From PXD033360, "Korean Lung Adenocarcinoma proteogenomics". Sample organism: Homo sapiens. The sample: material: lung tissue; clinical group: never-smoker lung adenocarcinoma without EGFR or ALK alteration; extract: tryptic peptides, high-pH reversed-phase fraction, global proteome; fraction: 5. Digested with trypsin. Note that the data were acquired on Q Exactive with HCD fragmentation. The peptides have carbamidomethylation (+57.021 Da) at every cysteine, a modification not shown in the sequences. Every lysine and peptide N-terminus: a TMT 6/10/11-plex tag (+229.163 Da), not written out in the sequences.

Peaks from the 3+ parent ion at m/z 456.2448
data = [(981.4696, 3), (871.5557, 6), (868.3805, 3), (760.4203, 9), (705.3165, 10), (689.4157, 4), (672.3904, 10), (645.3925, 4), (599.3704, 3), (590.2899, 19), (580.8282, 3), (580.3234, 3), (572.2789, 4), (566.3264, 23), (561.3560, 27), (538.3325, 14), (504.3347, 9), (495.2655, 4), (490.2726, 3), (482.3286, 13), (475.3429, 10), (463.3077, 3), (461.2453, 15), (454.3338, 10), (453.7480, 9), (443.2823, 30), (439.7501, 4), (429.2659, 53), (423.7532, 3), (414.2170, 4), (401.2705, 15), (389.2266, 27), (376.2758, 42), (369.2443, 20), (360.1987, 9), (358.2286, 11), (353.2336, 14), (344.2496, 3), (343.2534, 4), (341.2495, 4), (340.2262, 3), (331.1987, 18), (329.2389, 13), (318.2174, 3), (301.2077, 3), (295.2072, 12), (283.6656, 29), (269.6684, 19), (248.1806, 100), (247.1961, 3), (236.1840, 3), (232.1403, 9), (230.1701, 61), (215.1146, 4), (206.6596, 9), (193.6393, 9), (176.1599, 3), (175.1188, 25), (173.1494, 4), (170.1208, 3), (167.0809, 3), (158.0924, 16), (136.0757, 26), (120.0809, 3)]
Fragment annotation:
175.1188: y1
232.1403: y2
360.1987: y3
461.2453: y4
590.2899: y5
705.3165: y6
868.3805: y7
981.4696: y8
193.6393: b1++
389.2266: b4++
453.7480: b5++
158.0924: y1-NH3
215.1146: y2-NH3
572.2789: y5-H2O
482.3286: b2-NH3
645.3925: b3-NH3
760.4203: b4-NH3
495.2655: b6-H2O++
136.0757: immonium Y
230.1701: cleaved tag
Ranked matches:
#1 RIYDETQGR: 90%
Modifications: only the fixed ones
Mass error: -5.7 ppm
Matched intensity: 33%
Cleavages seen: 8 of 8
Protein match: Structural maintenance of chromosomes flexible hinge domain-containing protein 1 (SMCHD1, A6NHR9)
Residues: 1762-1770
Precursor neutral mass: 1365.713 Da
Residues whose order the peaks leave open: none
Probable co-eluting peptide: AGAHLQGGAK (3+), giving b2 358.2286, y1 376.2758, b3 429.2659, y3 504.3347, y4 561.3560, b4 566.3264, y5 689.4157